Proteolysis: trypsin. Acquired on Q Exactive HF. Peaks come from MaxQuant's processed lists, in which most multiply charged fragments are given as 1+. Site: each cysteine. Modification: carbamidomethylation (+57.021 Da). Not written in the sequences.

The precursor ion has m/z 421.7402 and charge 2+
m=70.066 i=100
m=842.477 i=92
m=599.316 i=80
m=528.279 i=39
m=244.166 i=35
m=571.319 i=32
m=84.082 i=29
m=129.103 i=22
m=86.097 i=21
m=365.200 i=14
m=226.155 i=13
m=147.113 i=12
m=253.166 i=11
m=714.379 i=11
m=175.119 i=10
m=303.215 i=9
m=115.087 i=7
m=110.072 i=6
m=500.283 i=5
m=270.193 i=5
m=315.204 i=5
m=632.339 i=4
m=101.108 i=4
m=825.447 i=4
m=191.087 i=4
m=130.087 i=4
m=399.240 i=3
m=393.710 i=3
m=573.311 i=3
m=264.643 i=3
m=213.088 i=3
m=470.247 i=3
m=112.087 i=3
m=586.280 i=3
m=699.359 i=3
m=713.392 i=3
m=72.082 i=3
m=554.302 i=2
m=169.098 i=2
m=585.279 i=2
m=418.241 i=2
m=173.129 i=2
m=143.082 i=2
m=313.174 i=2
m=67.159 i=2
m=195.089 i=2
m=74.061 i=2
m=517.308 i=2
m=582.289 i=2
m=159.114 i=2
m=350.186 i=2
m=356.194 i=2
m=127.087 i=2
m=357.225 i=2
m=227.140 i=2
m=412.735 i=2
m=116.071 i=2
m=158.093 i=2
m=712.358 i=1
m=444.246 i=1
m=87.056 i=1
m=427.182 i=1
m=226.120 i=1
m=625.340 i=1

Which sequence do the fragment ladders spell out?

Charge 2+ and m/z 421.7402 put the neutral mass of the precursor at 841.466 Da.

y ladder, starting at 19.018 for water plus a proton, read from the C-terminus:
y1 147.113: +128.095 = K
y2 244.166: +97.053 = P
y3 315.204: +71.038 = A
y4 444.246: +129.042 = E
Whole peptide (MH+) minus the last y ion: 398.23 = a gap of unknown composition

With a proton (1.007) as the starting point, the b ladder from the N-terminus reads:
b2 270.193: +269.186 = perhaps L/I + R (order unknown)
b3 399.240: +129.047 = E
b4 528.279: +129.039 = E
b5 599.316: +71.037 = A
MH+ less water exceeds the last b ion by 225.15, corresponding to perhaps K + P (order unknown)

These singly charged ions give only part of the sequence: {269.186}EEAPK.

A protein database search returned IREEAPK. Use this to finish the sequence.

269.186 = IR (calculated 269.185)
Whole peptide: calculated 841.466 Da, measured 841.466.

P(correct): 0.99
Identified fragments:
ion	m/z
imm. P	70.07
imm. K-NH3	84.08
imm. L/I	86.10
imm. K	101.11
imm. R-NH3	112.09
y1-H2O	129.10
y1-NH3	130.09
y1	147.11
internal AP	169.10
y2-H2O	226.16
y2-NH3	227.14
y2	244.17
b2-NH3	253.17
b4++	264.64
b2	270.19
y3	315.20
y6-H2O++	356.19
y6++	365.20
b3	399.24
precursor-H2O++	412.74
internal EEAP	427.18
y4	444.25
a4	500.28
b4	528.28
a5	571.32
b5-NH3	582.29
b5	599.32
y6-NH3	712.36
precursor	842.48